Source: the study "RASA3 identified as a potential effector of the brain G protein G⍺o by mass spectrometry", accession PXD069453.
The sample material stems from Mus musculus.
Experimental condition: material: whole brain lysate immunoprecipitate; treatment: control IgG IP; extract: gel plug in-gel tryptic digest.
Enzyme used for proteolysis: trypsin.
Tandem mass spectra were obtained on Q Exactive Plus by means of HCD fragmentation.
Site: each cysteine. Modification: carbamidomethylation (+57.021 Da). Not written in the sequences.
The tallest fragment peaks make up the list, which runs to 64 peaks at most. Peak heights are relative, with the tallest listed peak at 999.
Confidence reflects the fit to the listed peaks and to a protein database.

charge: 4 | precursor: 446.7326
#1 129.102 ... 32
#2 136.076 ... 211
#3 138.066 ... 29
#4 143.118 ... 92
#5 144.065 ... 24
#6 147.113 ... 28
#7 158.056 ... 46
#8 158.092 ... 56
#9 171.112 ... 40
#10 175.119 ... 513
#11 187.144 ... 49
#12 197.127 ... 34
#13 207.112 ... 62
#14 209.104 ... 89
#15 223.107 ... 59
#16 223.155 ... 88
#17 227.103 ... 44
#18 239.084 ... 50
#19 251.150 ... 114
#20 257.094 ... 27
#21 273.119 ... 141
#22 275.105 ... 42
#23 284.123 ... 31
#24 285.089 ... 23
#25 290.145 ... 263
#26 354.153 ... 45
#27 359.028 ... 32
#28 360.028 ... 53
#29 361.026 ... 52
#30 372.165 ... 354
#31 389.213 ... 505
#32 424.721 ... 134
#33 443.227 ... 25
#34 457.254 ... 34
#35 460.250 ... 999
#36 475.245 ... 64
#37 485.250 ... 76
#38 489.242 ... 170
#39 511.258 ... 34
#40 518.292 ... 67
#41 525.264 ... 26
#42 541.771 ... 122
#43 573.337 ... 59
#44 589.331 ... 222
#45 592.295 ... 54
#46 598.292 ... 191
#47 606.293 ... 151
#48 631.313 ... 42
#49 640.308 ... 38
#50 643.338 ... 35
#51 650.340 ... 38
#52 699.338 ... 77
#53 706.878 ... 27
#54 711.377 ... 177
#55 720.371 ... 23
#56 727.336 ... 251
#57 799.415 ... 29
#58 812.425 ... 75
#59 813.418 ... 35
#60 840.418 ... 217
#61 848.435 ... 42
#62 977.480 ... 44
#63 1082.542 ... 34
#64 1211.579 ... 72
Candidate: YAHLSARPADEIAVDR
Probability: 99%
Modified residues: none; Molecular formula: C77H122N24O25; Theoretical neutral mass: 1782.9013 Da; Precursor error: -0.0 ppm; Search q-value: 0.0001; Protein match: Fascin (Fscn1, Q61553); Taxon: Mus musculus
Peak assignments: 136.076 [imm Y], 143.118 [int AV-CO], 158.092 [y1-NH3], 171.112 [int AV], 175.119 [y1], 207.112 [a2], 209.104 [int AH], 223.155 [int HL-CO], 251.150 [int HL], 273.119 [y2-NH3], 284.123 [int PAD], 290.145 [y2], 354.153 [b3-H2O], 372.165 [b3], 389.213 [y3], 443.227 [y4-NH3], 457.254 [a4], 460.250 [y4], 485.250 [b4], 541.771 [b10++], 573.337 [y5], 606.293 [b11++], 650.340 [y12++], 706.878 [y13++], 799.415 [b7], 1082.542 [b10], 1211.579 [b11]